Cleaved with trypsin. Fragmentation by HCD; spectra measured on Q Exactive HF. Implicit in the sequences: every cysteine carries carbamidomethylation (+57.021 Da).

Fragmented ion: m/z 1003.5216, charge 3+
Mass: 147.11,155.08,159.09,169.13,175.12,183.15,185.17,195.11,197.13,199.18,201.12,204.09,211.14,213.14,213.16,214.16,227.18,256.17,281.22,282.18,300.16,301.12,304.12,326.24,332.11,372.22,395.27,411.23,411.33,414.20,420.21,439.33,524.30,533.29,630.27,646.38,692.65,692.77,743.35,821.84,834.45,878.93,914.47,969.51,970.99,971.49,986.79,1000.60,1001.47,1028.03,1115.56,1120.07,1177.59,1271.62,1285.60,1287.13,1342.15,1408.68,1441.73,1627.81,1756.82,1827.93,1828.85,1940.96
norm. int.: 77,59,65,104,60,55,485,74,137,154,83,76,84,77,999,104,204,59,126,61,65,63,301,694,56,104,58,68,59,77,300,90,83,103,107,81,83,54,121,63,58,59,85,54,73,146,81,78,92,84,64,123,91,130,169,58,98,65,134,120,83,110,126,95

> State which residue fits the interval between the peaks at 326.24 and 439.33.
Measured gap 113.09 versus residue mass 113.08: a match to leucine or isoleucine (L/I).

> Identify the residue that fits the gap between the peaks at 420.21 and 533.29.
The gap amounts to 113.08; the matching residue is leucine or isoleucine (L/I) at residue mass 113.08.

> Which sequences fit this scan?
VLLLSEDGQILAEADGLSTNHWLIGTDK
Est. probability: 99%

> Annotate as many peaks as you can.
m/z 213.16: b2
m/z 326.24: b3
m/z 185.17: a2
m/z 420.21: y4
m/z 227.18: int. LL
m/z 1285.60: y24++
m/z 199.18: int. LL-CO
m/z 971.49: y18++ isotope
m/z 1441.73: y13
m/z 1271.62: y11
m/z 1120.07: y21++
m/z 1627.81: y15
m/z 214.16: b2 isotope
m/z 533.29: y5
m/z 1342.15: y25++
m/z 1940.96: y18
m/z 1177.59: y22++
m/z 439.33: b4
m/z 914.47: y17++
m/z 1756.82: y16
m/z 201.12: int. LS
m/z 646.38: y6
m/z 147.11: y1
m/z 414.20: int. DGQI
m/z 970.99: y18++
m/z 159.09: Imm-W
m/z 411.33: a4
m/z 878.93: y16++
m/z 969.51: y8

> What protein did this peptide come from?
N-acetyl-D-glucosamine kinase (NAGK, Q3SZM9), residues 17 to 44.

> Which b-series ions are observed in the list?
b2, b3 and b4.

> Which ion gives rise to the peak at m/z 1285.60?
Assignment for m/z 1285.60: y24++, i.e. the last 24 residues (SEDGQILAEADGLSTNHWLIGTDK), charge 2+.

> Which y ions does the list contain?
y1, y4, y5, y6, y8, y11, y13, y15, y16, y17, y18, y21, y22, y24 and y25.